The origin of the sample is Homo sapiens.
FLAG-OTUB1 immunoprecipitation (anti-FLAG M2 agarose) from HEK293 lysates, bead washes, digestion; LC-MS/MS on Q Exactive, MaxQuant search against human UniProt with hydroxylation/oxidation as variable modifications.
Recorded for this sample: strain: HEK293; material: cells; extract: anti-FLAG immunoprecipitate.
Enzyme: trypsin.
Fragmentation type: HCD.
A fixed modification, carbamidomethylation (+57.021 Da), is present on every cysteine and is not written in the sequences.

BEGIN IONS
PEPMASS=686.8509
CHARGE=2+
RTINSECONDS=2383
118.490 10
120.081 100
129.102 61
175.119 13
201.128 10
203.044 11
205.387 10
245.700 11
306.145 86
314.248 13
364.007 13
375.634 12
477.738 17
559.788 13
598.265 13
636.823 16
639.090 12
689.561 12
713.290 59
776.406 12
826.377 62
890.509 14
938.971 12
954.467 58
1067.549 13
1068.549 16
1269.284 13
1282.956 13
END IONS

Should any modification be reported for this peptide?
Negative.

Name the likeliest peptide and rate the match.
TGFLKIDEYMR, 99%

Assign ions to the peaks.
175.119: y(1)
598.265: y(4)
713.290: y(5)
826.377: y(6)
954.467: y(7)
477.738: y(7)(2+)
306.145: b(3)
1067.549: b(9)
120.081: imm(F)
1068.549: b(9) iso1

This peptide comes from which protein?
Protein phosphatase 1B (PPM1B, O75688), residues 108 to 118.

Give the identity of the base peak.
The annotation at m/z 120.081 is imm(F), which stands for the immonium ion of phenylalanine.